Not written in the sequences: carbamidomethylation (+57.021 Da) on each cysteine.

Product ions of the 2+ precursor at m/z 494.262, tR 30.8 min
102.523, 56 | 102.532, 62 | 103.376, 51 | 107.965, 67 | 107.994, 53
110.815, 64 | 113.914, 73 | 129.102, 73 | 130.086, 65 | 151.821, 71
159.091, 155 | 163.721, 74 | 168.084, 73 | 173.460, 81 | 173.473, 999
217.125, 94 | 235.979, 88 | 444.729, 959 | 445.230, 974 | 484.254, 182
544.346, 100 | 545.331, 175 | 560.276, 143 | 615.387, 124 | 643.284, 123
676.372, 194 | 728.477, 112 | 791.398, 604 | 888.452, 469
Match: VPDMVEAVK (prob. 99%)
Monoisotopic mass: 986.5107 Da
Intensity explained: 55%
Cleavages seen: 4 of 8
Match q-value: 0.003
Source protein: alcohol dehydrogenase (SJAG_01414, B6K422)
Location: 227-235
Organism: Schizosaccharomyces japonicus
Order not shown by the fragments: V5-K9
Matched peaks:
545.331	y5+
676.372	y6+
791.398	y7+
888.452	y8+
444.729	y8++
129.102	y1-H2O+
130.086	y1-NH3+
445.230	y8++ isotope

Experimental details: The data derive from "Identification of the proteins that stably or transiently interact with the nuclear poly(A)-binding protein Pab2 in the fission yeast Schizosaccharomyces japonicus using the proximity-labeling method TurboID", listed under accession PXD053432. The sample was taken from Schizosaccharomyces japonicus. The sample: material: vegetative cells; genotype: parental strain (untagged); treatment: no bait (parental control); extract: streptavidin enrichment of biotinylated proteins. Protease for the digest: trypsin. Peptides were fragmented with HCD and the spectra were recorded on Orbitrap Fusion.